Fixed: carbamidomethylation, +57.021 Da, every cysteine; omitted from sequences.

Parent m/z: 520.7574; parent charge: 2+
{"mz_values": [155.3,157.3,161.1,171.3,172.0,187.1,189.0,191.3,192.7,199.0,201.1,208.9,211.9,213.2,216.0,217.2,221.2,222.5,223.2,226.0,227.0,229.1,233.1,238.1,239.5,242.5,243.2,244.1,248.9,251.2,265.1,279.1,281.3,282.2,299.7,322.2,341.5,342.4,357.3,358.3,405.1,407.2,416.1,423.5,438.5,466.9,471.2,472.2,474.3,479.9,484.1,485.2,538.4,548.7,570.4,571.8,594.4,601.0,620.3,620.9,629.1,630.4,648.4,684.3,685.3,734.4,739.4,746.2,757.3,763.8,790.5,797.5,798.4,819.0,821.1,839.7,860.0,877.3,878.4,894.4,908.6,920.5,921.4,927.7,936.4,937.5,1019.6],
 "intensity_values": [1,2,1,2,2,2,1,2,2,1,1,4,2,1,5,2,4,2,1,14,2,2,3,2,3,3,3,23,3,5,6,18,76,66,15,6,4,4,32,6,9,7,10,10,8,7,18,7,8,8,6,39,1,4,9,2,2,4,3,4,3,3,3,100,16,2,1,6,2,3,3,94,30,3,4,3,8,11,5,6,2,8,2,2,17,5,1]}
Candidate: NEINM[Oxidation]YIK
Confidence: probable, 95%
PTMs: oxidation on M5
Mass error: -0.6 ppm
Matched intensity: 47%
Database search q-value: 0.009
Taxon: Bacillus subtilis
Neutral mass: 1039.500 Da
Stretches of unproven order: N1-E2, Y6-I7
Ion assignments: 226.0 (b2-H2O) | 243.2 (y2-NH3) | 244.1 (b2) | 357.3 (b3) | 358.3 (b3 M+1) | 405.1 (y3-H2O) | 423.5 (y3) | 471.2 (b4) | 472.2 (b4 M+1) | 570.4 (y4) | 684.3 (y5) | 685.3 (y5 M+1) | 797.5 (y6) | 798.4 (y6 M+1) | 877.3 (b7-NH3) | 878.4 (b7-NH3 M+1) | 894.4 (b7) | 908.6 (y7-H2O)

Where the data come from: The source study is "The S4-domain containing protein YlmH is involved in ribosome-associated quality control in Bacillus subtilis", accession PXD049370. organism=Bacillus subtilis subsp. subtilis str. 168. Experimental condition: strain: 168; material: cells; medium: LB; extract: anti-FLAG affinity pull-down, in-gel tryptic digest. Proteolysis was carried out with trypsin. Instrument for these spectra: Q Exactive Plus. Fragment m/z values are accurate only to about 0.5.